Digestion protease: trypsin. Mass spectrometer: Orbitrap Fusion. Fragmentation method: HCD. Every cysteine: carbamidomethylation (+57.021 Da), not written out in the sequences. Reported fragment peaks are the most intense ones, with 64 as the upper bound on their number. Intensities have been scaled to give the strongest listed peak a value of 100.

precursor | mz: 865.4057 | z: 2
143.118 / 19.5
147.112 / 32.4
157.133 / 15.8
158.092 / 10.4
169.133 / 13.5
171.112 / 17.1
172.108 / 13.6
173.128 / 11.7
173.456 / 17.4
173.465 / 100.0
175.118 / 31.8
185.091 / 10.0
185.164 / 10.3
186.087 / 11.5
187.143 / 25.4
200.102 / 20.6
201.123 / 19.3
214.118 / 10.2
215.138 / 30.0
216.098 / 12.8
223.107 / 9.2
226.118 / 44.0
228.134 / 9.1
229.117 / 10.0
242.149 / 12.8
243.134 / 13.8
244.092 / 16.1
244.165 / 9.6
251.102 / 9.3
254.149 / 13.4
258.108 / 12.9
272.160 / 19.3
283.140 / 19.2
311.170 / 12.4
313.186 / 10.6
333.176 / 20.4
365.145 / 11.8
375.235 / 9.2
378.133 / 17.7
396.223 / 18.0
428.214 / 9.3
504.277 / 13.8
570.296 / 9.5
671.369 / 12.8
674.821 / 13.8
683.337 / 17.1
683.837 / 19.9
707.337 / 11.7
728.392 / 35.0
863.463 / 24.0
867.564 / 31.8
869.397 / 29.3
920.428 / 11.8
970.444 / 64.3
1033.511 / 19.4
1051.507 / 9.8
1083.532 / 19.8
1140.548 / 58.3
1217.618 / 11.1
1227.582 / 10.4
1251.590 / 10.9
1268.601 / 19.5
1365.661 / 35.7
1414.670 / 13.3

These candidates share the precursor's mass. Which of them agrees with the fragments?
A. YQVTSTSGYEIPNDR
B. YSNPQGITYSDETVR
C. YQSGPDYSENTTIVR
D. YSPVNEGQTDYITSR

Pick B, YSNPQGITYSDETVR.

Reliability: firm, 99%
Ion assignments:
158.092,y1-NH3
175.118,y1
223.107,a2
251.102,b2
254.149,int. GIT-H2O
272.160,int. GIT
283.140,int. PQG
365.145,b3
375.235,y3
396.223,int. PQGI
504.277,y4
674.821,y12-NH3²⁺
683.337,y12²⁺
683.837,y12²⁺ iso1
869.397,y7
970.444,y8
1083.532,y9
1140.548,y10
1251.590,y11-NH3
1268.601,y11
1365.661,y12